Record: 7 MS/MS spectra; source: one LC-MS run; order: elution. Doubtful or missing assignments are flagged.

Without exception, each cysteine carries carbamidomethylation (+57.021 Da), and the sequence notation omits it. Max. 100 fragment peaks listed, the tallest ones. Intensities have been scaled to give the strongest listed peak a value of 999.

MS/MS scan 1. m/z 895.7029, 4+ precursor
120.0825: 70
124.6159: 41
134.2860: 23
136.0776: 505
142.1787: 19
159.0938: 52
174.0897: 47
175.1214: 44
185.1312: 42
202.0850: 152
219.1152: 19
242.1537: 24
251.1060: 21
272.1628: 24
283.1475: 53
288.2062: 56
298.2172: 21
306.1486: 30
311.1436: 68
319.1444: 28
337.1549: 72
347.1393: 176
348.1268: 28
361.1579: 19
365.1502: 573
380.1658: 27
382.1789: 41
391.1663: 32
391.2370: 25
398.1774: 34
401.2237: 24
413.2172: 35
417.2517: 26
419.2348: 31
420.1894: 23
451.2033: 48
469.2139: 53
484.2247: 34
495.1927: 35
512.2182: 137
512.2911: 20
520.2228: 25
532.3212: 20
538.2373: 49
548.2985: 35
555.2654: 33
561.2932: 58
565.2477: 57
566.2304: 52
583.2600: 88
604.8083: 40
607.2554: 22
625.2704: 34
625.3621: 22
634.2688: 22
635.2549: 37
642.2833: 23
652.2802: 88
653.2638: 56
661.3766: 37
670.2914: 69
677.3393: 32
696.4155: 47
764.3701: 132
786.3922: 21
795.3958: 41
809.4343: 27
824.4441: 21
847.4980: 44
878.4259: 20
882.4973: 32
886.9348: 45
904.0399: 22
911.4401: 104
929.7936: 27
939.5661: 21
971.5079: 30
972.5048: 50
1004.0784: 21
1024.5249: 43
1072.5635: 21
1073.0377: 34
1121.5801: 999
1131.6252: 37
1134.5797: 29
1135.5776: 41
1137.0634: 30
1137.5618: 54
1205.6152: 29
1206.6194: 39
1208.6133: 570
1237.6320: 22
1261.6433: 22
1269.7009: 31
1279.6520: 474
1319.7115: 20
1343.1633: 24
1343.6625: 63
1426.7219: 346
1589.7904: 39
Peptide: LGTFIQMTPDSIEDLNERDLQDYWAIVHEK at M+3
Certainty: possible
Other candidates: LGTFIQMTPDSIEDLN[Deamidated]ERDLQDYWAIVHEK at M+2 [unlikely]; LGTFIQMTPDSIEDLNERDLQ[Deamidated]DYWAIVHEK at M+2 [unlikely]
Either deamidation, or the instrument picked a heavier isotope.
Ions assigned, assuming the first: 413.2172 is y3, 512.2911 is y4, 696.4155 is y6, 882.4973 is y7, 1137.0634 is y18^2, 1343.1633 is y22^2, 272.1628 is b3, 419.2348 is b4, 532.3212 is b5, 401.2237 is b4-H2O, 971.5079 is b9-H2O, 972.5048 is b9-NH3, 391.2370 is a4, 120.0825 is imm(F), 136.0776 is imm(Y), 159.0938 is imm(W), 1137.5618 is y18^2 M+1, 1343.6625 is y22^2 M+1

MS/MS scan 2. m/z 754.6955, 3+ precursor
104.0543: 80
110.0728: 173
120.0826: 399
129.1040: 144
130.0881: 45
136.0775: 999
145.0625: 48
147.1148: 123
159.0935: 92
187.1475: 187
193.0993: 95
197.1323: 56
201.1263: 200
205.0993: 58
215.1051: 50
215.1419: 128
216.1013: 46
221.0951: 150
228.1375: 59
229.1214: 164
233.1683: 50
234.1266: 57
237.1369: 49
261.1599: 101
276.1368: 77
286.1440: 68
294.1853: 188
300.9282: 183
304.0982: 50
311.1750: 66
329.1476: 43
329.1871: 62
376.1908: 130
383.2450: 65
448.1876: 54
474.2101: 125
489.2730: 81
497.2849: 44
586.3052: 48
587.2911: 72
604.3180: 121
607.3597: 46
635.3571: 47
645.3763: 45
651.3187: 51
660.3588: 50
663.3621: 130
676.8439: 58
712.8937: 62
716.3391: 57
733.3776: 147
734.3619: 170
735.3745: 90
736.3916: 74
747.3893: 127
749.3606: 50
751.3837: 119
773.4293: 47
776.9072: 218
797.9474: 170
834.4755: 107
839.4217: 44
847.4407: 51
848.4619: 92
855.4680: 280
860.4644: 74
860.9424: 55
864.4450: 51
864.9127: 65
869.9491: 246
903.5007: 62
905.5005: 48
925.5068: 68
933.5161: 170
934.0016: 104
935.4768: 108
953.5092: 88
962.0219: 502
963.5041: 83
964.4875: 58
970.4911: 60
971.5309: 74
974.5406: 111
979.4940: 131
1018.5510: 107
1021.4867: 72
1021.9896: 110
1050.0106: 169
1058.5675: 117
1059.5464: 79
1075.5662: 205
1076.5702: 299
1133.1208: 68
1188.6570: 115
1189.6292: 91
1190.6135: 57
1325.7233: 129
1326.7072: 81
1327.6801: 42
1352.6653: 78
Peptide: YGN[Deamidated]GMWSIYMSHGGLEAIFK
Certainty: probable
Other candidates: none close
Modifications: deamidation on N3; Precursor mass error: +16.0 ppm; Share of listed intensity explained: 39%; Bond coverage: 14 of 19
Ions assigned: 147.1148 is y1, 294.1853 is y2, 607.3597 is y5, 834.4755 is y8, 971.5309 is y9, 1058.5675 is y10, 1189.6292 is y11, 1352.6653 is y12, 676.8439 is y12^2, 733.3776 is y13^2, 776.9072 is y14^2, 869.9491 is y15^2, 935.4768 is y16^2, 1021.4867 is y18^2, 1050.0106 is y19^2, 221.0951 is b2, 129.1040 is y1-H2O, 130.0881 is y1-NH3, 953.5092 is y9-H2O, 586.3052 is y11-H2O^2, 860.9424 is y15-H2O^2, 193.0993 is a2, 228.1375 is int(GGL), 304.0982 is int(N[Deamidated]GM), 104.0543 is imm(M), 110.0728 is imm(H), 120.0826 is imm(F), 136.0775 is imm(Y), 159.0935 is imm(W), 1021.9896 is y18^2 M+1

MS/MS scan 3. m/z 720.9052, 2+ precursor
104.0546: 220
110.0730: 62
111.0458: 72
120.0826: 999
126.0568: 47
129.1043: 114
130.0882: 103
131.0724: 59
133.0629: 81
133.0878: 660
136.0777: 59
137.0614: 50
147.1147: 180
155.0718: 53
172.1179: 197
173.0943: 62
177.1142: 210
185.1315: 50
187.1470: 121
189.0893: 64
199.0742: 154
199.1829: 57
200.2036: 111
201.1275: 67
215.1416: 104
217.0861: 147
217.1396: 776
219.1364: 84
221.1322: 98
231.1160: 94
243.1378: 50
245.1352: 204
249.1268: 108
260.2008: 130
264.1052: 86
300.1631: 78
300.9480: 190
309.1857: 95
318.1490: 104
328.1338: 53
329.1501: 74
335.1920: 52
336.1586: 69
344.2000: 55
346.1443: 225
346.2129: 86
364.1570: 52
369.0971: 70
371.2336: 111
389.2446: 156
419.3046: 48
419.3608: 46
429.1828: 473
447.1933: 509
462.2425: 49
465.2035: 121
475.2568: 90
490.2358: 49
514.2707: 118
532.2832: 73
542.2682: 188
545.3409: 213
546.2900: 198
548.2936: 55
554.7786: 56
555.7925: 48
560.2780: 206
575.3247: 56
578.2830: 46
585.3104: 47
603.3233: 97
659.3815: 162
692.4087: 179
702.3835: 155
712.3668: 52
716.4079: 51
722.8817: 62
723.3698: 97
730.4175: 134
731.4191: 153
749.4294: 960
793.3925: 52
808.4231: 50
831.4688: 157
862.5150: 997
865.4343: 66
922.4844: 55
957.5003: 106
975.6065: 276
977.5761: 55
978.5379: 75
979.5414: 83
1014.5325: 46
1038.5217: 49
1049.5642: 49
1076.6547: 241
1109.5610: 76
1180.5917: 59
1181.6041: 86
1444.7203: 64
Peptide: ESFTILGFGVELK at M+1
Certainty: confident
Other candidates: none close
Modifications: none; Share of listed intensity explained: 49%; Bond coverage: 10 of 12
Ions assigned: 147.1147 is y1, 260.2008 is y2, 389.2446 is y3, 545.3409 is y5, 692.4087 is y6, 749.4294 is y7, 862.5150 is y8, 975.6065 is y9, 1076.6547 is y10, 217.0861 is b2, 364.1570 is b3, 465.2035 is b4, 578.2830 is b5, 1180.5917 is b11, 129.1043 is y1-H2O, 130.0882 is y1-NH3, 371.2336 is y3-H2O, 731.4191 is y7-H2O, 199.0742 is b2-H2O, 346.1443 is b3-H2O, 447.1933 is b4-H2O, 560.2780 is b5-H2O, 189.0893 is a2, 336.1586 is a3, 187.1470 is int(TI-CO), 215.1416 is int(TI), 221.1322 is int(FT-CO), 231.1160 is int(FT-H2O), 243.1378 is int(EL), 249.1268 is int(FT), 120.0826 is imm(F), 1181.6041 is b11 M+1

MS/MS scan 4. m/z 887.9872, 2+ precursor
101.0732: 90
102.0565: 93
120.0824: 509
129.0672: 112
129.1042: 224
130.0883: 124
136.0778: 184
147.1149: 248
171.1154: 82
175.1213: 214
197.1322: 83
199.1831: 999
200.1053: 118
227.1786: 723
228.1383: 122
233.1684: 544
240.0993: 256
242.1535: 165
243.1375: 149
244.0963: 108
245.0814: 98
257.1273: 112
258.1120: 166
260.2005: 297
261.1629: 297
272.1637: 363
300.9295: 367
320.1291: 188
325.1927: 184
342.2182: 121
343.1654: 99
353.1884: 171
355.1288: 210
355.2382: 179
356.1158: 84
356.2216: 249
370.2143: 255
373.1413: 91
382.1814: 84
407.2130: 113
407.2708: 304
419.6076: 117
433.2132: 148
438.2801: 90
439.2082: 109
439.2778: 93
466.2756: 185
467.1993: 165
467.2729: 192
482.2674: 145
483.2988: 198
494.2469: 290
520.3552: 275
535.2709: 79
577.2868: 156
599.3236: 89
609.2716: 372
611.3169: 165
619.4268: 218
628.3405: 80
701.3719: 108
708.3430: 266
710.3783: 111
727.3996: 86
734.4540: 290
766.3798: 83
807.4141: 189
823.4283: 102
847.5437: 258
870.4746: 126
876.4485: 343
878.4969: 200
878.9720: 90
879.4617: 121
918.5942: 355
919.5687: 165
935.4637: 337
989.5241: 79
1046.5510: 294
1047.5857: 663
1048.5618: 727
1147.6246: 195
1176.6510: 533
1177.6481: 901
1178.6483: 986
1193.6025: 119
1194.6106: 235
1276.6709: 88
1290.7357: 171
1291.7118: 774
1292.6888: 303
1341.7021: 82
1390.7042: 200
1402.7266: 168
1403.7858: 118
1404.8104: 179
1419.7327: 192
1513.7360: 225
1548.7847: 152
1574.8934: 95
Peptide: TGLLNEVLQVVN[Deamidated]SMTR
Certainty: confident
Other candidates: none close
Modifications: deamidation on N12; Precursor mass error: +17.1 ppm; Share of listed intensity explained: 19%; Bond coverage: 12 of 15
Ions assigned: 175.1213 is y1, 407.2130 is y3, 494.2469 is y4, 609.2716 is y5, 708.3430 is y6, 807.4141 is y7, 935.4637 is y8, 1048.5618 is y9, 1147.6246 is y10, 1276.6709 is y11, 1390.7042 is y12, 272.1637 is b3, 628.3405 is b6, 727.3996 is b7, 482.2674 is b5-NH3, 611.3169 is b6-NH3, 710.3783 is b7-NH3, 878.9720 is precursor-H2O^2, 879.4617 is precursor-NH3^2, 101.0732 is imm(Q), 102.0565 is imm(E)

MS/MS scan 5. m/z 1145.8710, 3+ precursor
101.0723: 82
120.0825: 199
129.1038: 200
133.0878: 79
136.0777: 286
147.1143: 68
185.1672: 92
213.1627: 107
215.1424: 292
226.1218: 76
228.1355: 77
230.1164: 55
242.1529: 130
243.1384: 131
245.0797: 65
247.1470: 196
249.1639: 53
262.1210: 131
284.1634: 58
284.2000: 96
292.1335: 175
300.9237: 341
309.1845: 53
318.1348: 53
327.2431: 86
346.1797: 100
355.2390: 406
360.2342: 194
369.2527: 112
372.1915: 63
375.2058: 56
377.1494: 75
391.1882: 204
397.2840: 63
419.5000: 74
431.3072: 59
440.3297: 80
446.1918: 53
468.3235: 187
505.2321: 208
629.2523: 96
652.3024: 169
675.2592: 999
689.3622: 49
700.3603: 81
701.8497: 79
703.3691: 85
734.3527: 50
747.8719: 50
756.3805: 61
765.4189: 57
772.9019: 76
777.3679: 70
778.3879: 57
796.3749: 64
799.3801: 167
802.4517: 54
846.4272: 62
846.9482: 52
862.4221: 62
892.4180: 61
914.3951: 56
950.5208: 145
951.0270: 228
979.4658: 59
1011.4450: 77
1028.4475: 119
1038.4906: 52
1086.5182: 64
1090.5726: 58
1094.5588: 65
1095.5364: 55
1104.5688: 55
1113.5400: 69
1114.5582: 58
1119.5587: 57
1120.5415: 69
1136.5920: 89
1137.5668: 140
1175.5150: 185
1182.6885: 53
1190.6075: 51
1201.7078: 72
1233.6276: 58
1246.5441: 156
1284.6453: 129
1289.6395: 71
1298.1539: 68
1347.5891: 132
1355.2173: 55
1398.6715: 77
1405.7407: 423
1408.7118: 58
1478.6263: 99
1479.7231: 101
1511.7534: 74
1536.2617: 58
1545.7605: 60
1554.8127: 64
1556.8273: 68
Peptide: EIYQNFDKVFNLQTTDMTAFNDFFNKED at M+1
Certainty: probable
Other candidates: EIYQNFDKVFNLQ[Deamidated]TTDMTAFNDFFNKED [unlikely]
Either deamidation, or the instrument picked a heavier isotope.
Modifications: none; Share of listed intensity explained: 33%; Bond coverage: 16 of 27
Ions assigned, assuming the first: 391.1882 is y3, 505.2321 is y4, 652.3024 is y5, 799.3801 is y6, 914.3951 is y7, 1028.4475 is y8, 1175.5150 is y9, 1246.5441 is y10, 1347.5891 is y11, 1478.6263 is y12, 243.1384 is b2, 1038.4906 is b8, 1137.5668 is b9, 1284.6453 is b10, 1398.6715 is b11, 1511.7534 is b12, 756.3805 is b12^2, 245.0797 is y2-H2O, 318.1348 is y5-NH3^2, 777.3679 is b6-H2O, 1119.5587 is b9-H2O, 1120.5415 is b9-NH3, 747.8719 is b12-NH3^2, 862.4221 is b14-NH3^2, 1086.5182 is b18-NH3^2, 215.1424 is a2, 372.1915 is int(NKE), 375.2058 is int(FNL), 377.1494 is int(NFD), 446.1918 is int(QTTD), 101.0723 is imm(Q), 120.0825 is imm(F), 136.0777 is imm(Y)

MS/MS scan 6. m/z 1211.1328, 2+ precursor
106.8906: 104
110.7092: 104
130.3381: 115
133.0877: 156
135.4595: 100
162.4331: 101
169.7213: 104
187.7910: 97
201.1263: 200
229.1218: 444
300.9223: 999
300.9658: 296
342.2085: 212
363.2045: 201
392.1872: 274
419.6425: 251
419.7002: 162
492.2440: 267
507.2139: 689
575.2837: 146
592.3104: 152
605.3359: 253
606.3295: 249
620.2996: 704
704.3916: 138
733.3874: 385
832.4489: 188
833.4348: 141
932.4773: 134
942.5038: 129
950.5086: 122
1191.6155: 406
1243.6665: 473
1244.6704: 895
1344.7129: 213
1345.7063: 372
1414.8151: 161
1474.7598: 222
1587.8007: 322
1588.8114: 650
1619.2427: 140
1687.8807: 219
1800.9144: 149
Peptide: DIYDILVN[Deamidated]ETPVDEVVLETSR at M+1
Certainty: possible
Other candidates: DIYDILVNETPVDEVVLETSR at M+2 [unlikely]
Either deamidation, or the instrument picked a heavier isotope.
Ions assigned, assuming the first: 363.2045 is y3, 492.2440 is y4, 605.3359 is y5, 704.3916 is y6, 1243.6665 is y11, 1344.7129 is y12, 1588.8114 is y14, 1687.8807 is y15, 1800.9144 is y16, 229.1218 is b2, 392.1872 is b3, 507.2139 is b4, 620.2996 is b5, 733.3874 is b6, 832.4489 is b7, 201.1263 is a2, 342.2085 is int(DIL), 1244.6704 is y11 M+1, 1345.7063 is y12 M+1

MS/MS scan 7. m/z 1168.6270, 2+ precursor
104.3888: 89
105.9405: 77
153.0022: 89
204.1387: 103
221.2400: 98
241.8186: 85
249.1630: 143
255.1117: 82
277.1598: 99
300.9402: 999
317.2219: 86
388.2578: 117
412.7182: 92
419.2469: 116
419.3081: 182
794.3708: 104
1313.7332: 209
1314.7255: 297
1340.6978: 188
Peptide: YIASLMDLNPVLNEEMLALGK at M+2
Certainty: probable
Other candidates: none close
Modifications: none; Share of listed intensity explained: 36%; Bond coverage: 6 of 20
Ions assigned: 204.1387 is y2, 317.2219 is y3, 388.2578 is y4, 1313.7332 is y12, 277.1598 is b2, 794.3708 is b7, 249.1630 is a2, 1314.7255 is y12 M+1

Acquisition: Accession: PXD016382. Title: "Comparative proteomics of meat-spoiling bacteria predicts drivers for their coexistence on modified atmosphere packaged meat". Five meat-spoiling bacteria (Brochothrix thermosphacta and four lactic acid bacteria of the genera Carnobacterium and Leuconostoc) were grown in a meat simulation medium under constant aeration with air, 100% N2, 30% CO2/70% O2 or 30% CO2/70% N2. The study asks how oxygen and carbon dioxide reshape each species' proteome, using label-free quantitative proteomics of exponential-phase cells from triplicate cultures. Conditions of this sample: material: bacterial cells; medium: meat simulation medium; time: exponential growth phase. Digest: trypsin. Spectra were acquired by HCD fragmentation; the instrument was Q Exactive HF-X.